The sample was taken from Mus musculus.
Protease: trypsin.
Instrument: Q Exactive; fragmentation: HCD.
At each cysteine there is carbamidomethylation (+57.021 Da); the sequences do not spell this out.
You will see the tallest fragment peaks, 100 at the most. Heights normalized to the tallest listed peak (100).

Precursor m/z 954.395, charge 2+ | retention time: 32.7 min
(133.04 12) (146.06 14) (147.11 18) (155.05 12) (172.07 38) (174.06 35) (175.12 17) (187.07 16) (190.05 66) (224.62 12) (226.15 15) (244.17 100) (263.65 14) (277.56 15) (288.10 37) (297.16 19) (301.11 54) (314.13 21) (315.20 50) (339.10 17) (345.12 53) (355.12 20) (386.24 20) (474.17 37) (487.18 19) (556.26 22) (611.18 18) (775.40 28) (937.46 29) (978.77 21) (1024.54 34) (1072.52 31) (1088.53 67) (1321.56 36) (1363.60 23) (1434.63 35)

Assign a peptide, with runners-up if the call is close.
[Acetyl]-MNGEADCPTDLEM[Oxidation]AAPK
Confidence: confident, 99%

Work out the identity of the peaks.
| m/z | ion |
|---|---|
| 147.11 | y1 |
| 244.17 | y2 |
| 315.20 | y3 |
| 386.24 | y4 |
| 775.40 | y7 |
| 1088.53 | y10 |
| 1363.60 | y12 |
| 1434.63 | y13 |
| 174.06 | b1 |
| 288.10 | b2 |
| 345.12 | b3 |
| 474.17 | b4 |
| 226.15 | y2-H2O |
| 1024.54 | y10-CH4SO |
| 146.06 | a1 |
| 172.07 | int NG |
| 187.07 | int GE |
| 301.11 | int NGE |
| 314.13 | int PTD |
| 556.26 | int PTDLE |
| 133.04 | immonium C(cam) |

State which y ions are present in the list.
y1, y2, y3, y4, y7, y10, y12 and y13.

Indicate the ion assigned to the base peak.
m/z 244.17 represents y2, namely the last 2 residues (PK), charge 1+.

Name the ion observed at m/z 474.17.
m/z 474.17 is labelled b4, which refers to the first 4 residues (MNGE), charge 1+.